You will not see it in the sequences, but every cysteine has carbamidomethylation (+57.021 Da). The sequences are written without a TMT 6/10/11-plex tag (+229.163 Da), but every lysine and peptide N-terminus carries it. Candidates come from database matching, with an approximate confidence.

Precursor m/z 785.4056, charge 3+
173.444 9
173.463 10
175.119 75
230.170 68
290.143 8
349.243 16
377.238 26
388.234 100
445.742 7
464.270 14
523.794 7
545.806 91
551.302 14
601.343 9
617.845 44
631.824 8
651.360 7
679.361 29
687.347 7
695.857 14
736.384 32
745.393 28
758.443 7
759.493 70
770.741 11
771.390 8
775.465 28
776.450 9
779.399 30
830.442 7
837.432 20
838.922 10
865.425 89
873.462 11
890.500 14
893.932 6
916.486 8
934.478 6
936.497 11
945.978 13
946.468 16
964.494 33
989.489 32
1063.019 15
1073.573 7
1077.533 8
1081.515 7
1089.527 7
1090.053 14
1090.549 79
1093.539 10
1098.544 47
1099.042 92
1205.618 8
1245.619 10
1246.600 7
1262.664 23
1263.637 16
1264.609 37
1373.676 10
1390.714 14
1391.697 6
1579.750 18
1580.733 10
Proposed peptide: FSSQGEVQGDTVDKQDR
Reliability: high, 99%
Monoisotopic mass: 2353.1916 Da
Precursor mass error: +1.4 ppm
Share of listed intensity explained: 69%
Backbone bonds with an ion: 14 of 16
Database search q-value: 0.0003
Neutral mass: 2353.195 Da
Stretches of unproven order: T11-V12, K14-Q15
Peak labels: 388.23 [y4++]; 545.81 [y7++]; 865.43 [b6]; 1090.55 [b16++]; 175.12 [y1]; 230.17 [cleaved tag]; 1264.61 [b10]; 964.49 [b7]; 736.38 [b5]; 989.49 [y16++]; 779.40 [precursor-H2O+++]; 679.36 [b4]; 745.39 [y11++]; 775.47 [y4]; 377.24 [b1]; 1262.66 [y9]; 837.43 [a6]; 1579.75 [b13]; 349.24 [a1]; 695.86 [y10++]; 890.50 [y5]; 1390.71 [y10]; 551.30 [b3]; 464.27 [b2]; 945.98 [y15++]; 936.50 [a7]; 873.46 [y5-NH3]; 1245.62 [y9-NH3]; 1373.68 [y10-NH3]; 1205.62 [y8]; 631.82 [y9++]; 290.14 [y2]; 1073.57 [y7-NH3]; 445.74 [y5++]; 1246.60 [b10-H2O]; 687.35 [y10-NH3++]; 758.44 [y4-NH3]; 893.93 [y14-NH3++]

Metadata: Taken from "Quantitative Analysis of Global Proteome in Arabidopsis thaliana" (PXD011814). The biological material was derived from Arabidopsis thaliana. Proteolysis was carried out with trypsin. Instrument and fragmentation method: Q Exactive, HCD.